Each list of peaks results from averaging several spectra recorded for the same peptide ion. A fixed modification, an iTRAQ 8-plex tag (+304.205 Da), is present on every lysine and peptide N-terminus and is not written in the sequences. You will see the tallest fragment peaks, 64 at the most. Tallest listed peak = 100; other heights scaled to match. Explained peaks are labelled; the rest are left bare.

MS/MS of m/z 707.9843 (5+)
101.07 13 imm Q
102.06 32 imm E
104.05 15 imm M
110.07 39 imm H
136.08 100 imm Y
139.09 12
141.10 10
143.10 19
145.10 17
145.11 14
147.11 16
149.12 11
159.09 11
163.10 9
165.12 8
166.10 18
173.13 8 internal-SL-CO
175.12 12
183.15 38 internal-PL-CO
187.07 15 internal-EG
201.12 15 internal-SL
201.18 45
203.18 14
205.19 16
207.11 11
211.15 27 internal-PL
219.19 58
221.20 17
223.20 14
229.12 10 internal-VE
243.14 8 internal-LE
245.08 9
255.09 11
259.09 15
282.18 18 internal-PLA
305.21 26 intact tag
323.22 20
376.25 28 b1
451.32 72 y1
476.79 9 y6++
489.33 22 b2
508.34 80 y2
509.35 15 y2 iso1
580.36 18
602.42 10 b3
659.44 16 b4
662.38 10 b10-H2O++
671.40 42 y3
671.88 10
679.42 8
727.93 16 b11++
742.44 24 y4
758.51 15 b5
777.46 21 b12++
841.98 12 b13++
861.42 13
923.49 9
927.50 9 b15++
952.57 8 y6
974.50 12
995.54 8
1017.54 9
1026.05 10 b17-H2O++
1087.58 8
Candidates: {"AIIGVMVESHLVEGNQSLESGEPLAYGK": 0.99}
Modified residues: only the fixed ones
Formula: C142[13C]14H255N39[15N]2O49S
Theoretical neutral mass: 3534.8853 Da
Explained intensity: 62%
Bond coverage: 14 of 27
From protein: Phospho-2-dehydro-3-deoxyheptonate aldolase, Phe-sensitive (aroG, P0AB91)
Location: 295-322
Residues the ladder does not order: M6-L11, G14-N15, Q16-E22, P23-L24

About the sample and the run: The sample is from Escherichia coli. Ion dissociation was performed by HCD.